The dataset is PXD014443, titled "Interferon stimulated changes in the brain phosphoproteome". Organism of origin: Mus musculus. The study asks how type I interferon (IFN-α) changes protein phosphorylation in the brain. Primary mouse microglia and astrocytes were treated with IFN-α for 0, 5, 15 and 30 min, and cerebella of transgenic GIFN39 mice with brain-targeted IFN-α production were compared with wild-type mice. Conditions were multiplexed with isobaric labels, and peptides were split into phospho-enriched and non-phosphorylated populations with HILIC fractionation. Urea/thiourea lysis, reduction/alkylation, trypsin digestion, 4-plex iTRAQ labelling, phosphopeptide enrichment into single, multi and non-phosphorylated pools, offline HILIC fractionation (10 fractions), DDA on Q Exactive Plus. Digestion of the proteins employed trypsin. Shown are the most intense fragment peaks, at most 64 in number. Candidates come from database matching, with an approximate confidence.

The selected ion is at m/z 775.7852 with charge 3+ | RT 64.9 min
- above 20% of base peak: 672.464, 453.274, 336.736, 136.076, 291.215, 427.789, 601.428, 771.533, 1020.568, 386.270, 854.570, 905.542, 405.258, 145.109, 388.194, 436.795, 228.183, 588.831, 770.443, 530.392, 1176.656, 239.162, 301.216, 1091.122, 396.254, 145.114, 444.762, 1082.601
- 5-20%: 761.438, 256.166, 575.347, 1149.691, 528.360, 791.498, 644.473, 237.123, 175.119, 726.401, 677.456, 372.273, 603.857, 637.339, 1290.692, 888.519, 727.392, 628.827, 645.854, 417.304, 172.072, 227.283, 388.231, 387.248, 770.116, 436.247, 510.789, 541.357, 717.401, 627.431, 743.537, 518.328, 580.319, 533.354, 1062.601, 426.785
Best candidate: [iTRAQ4plex]-K[iTRAQ4plex]LAAVTYNGVDNNK[iTRAQ4plex]NK[iTRAQ4plex]
Confidence in the match: 99%
Alternative assignments: none in contention
Modifications: an iTRAQ 4-plex tag on the N-terminus, an iTRAQ 4-plex tag on K1, an iTRAQ 4-plex tag on K14 and an iTRAQ 4-plex tag on K16; Elemental formula: C91[13C]12H173N27[15N]4O29; Calculated mass: 2324.3299 Da; Error: +1.6 ppm; Protein: Septin-7 (Septin7, O55131); Residues the ladder does not order: none
Marked peaks: 136.076: immonium Y, 145.109: cleaved tag, 172.072: internal NG, 256.166: internal LAA, 291.215: y1, 301.216: b3++, 336.736: b4++, 386.270: b5++, 387.248: y2-H2O, 388.231: y2-NH3, 396.254: y4++, 405.258: y2, 417.304: b1, 427.789: b6-H2O++, 436.795: b6++, 444.762: y5-NH3++, 453.274: y5++, 510.789: y6++, 518.328: b7++, 530.392: b2, 575.347: b8++, 580.319: y8-NH3++, 588.831: y8++, 601.428: b3, 603.857: b9++, 637.339: y9-NH3++, 644.473: a4, 645.854: y9++, 672.464: b4, 677.456: y3, 727.392: y10++, 743.537: a5, 770.116: precursor-NH3+++, 771.533: b5, 791.498: y4, 854.570: b6-H2O, 888.519: y5-NH3, 905.542: y5, 1020.568: y6, 1149.691: b8, 1176.656: y8, 1290.692: y9